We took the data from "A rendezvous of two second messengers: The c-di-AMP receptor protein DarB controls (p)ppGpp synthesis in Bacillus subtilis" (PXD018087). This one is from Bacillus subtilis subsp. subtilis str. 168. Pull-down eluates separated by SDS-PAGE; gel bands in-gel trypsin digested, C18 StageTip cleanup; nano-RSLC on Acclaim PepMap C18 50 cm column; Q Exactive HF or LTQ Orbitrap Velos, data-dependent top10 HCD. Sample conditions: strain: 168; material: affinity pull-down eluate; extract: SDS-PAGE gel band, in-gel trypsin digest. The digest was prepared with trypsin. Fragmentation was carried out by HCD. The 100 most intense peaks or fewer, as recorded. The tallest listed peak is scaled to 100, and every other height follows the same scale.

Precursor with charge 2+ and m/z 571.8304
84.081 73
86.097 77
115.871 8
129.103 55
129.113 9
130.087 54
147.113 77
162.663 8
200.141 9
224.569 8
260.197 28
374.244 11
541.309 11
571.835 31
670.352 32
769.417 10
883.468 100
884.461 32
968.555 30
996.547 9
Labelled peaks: 883.468 (b7+); 147.113 (y1+); 86.097 (imm(L/I)); 84.081 (imm(K-NH3)); 129.103 (a1+); 130.087 (y1-NH3+); 670.352 (b5+); 968.555 (y8-H2O+); 260.197 (y2+); 374.244 (y3+); 541.309 (b4+); 769.417 (b6+); 996.547 (b8+); 129.113 (imm(R))
First choice: [+27.9949]-KRVEEVNIK (0.75) / K[+27.9949]RVEEVNIK (0.10)
The doubt is over which residue is modified.
From protein: GTP pyrophosphokinase (relA, O54408)
Location: 227-235
Taxon: Bacillus subtilis